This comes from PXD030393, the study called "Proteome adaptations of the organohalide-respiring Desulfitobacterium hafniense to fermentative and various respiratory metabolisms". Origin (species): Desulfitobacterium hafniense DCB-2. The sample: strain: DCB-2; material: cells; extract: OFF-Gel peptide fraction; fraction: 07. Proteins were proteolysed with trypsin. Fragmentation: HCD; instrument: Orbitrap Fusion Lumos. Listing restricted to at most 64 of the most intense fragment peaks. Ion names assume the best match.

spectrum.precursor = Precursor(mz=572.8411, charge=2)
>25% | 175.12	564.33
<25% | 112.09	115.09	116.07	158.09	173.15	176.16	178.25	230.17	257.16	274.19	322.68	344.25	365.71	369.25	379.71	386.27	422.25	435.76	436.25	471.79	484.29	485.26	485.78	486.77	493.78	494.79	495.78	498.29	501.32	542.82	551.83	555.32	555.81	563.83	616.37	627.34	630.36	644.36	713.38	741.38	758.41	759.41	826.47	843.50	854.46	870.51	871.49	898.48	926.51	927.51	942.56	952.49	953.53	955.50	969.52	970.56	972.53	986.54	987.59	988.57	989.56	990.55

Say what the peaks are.
175.12: y(1) +R | 274.19: y(2) +V | 501.32: y(4) +NI | 630.36: y(5) +E | 759.41: y(6) +E | 386.27: b(1) +[TMT6plex]-R | 644.36: b(3) +EE | 758.41: b(4) +N | 379.71: b(4)^2+ | 871.49: b(5) +I | 436.25: b(5)^2+ | 970.56: b(6) +V | 485.78: b(6)^2+ | 158.09: y(1)-17 | 257.16: y(2)-17 | 484.29: y(4)-17 | 498.29: b(2)-17 | 627.34: b(3)-17 | 741.38: b(4)-17 | 854.46: b(5)-17 | 953.53: b(6)-17 | 616.37: a(3) | 843.50: a(5) | 942.56: a(6) | 563.83: precursor-18^2+ | 564.33: precursor-17^2+ | 112.09: imm R-17 | 230.17: whole tag

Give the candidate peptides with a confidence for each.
{"[TMT6plex]-REENIVR": "almost certain, 99%"}

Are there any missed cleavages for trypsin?
1, namely after R1.

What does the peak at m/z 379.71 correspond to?
Ion: b(4)^2+. m/z: 379.71. Corresponds to the first 4 residues (REEN), charge 2+.

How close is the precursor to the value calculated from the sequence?
Theoretical m/z 572.8354; mass error +9.9 ppm.